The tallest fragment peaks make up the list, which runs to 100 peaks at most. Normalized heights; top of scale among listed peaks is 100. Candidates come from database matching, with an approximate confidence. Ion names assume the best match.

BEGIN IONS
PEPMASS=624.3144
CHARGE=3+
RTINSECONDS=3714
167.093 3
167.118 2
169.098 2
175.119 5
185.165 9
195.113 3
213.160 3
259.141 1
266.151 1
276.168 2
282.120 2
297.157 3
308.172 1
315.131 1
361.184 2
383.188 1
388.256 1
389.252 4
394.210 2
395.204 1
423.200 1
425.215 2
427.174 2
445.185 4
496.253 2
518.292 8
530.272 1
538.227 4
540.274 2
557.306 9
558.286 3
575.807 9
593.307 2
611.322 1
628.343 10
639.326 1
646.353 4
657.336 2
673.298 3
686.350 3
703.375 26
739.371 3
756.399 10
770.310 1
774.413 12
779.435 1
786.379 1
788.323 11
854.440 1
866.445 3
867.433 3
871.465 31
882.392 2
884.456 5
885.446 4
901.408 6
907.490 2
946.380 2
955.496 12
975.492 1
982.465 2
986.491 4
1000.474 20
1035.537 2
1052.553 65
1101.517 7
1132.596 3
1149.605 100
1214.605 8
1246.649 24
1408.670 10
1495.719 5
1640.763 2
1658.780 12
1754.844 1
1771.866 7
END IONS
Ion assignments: 169.098 (internal PA), 175.119 (y1+), 185.165 (a2+), 213.160 (b2+), 259.141 (y2-NH3+), 276.168 (y2+), 282.120 (internal SH[Carbamidomethyl]), 308.172 (internal H[Carbamidomethyl]L), 315.131 (internal GQE), 389.252 (y3+), 395.204 (internal SH[Carbamidomethyl]L), 423.200 (internal H[Carbamidomethyl]LD), 427.174 (internal YSH[Carbamidomethyl]-H2O), 445.185 (internal YSH[Carbamidomethyl]), 518.292 (y4+), 538.227 (internal H[Carbamidomethyl]LDD), 628.343 (y5-H2O+), 639.326 (b5-H2O+), 646.353 (y5+), 657.336 (b5+), 686.350 (y6-NH3+), 703.375 (y6+), 756.399 (y7-H2O+), 774.413 (y7+), 854.440 (y8-NH3+), 867.433 (b7-H2O+), 871.465 (y8+), 885.446 (b7+), 982.465 (b8-H2O+), 986.491 (y9+), 1000.474 (b8+), 1101.517 (y10+), 1214.605 (y11+), 1495.719 (y13+), 1640.763 (y14-H2O+), 1658.780 (y14+), 1754.844 (y15-NH3+), 1771.866 (y15+)
Proposed sequence: VLYSH[Carbamidomethyl]LDDPAGQEITR - 75%

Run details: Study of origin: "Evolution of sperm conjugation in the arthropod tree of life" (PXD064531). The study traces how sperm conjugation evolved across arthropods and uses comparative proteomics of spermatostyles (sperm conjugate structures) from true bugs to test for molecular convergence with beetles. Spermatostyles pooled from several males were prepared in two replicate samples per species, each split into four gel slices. Experimental condition: organism: Cuerna striata; material: spermatostyles (pooled from several males); extract: SDS-PAGE gel slice, in-gel tryptic digest; fraction: gel slice 2. The sample was digested using trypsin. Data acquired on Orbitrap Fusion Lumos.